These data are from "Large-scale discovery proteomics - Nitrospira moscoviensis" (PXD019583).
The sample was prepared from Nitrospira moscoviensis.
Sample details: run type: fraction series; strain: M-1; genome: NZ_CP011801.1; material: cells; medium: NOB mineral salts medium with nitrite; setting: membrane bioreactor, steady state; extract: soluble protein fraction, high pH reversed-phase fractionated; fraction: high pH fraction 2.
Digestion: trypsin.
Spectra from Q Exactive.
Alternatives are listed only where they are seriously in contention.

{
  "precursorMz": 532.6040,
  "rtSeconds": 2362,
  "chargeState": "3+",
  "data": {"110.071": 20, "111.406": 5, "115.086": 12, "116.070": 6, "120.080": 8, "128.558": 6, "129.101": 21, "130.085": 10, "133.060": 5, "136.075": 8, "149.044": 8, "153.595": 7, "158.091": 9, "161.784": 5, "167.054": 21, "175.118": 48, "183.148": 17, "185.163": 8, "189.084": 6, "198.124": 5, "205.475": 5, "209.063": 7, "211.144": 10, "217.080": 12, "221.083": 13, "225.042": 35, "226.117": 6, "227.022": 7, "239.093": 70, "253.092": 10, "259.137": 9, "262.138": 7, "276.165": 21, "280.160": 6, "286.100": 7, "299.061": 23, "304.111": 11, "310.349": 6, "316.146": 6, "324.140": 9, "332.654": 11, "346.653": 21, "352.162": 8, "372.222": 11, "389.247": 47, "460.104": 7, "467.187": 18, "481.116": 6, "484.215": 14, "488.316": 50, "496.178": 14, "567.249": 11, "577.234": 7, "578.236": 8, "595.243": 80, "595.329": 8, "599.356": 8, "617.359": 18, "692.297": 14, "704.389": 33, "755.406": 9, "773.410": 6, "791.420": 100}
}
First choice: VDHDQPLSSEVLTR
Confidence: 99%
PTMs: none; Error: -3.1 ppm; Share of listed intensity explained: 62%; Source protein: Putative Deoxyhypusine synthase (NITMOv2_4302, A0A0K2GII3); Location: 155-168; Species: Nitrospira moscoviensis; Neutral mass: 1594.790 Da; Residues whose order the peaks leave open: V1-H3
Peak labels: 791.420 [y7], 595.243 [b5], 488.316 [y4], 175.118 [y1], 389.247 [y3], 704.389 [y6], 346.653 [b6++], 276.165 [y2], 110.071 [Imm-H], 617.359 [y5], 467.187 [b4], 183.148 [internal PL-CO], 496.178 [internal DHDQ], 692.297 [b6], 217.080 [internal SE], 372.222 [y3-NH3], 567.249 [a5], 304.111 [internal SSE], 211.144 [internal PL], 253.092 [internal DH], 259.137 [y2-NH3], 158.091 [y1-NH3], 352.162 [b3], 286.100 [internal SSE-H2O], 577.234 [b5-H2O], 189.084 [internal SE-CO], 226.117 [internal QP], 773.410 [y7-H2O], 316.146 [internal SEV], 198.124 [internal QP-CO]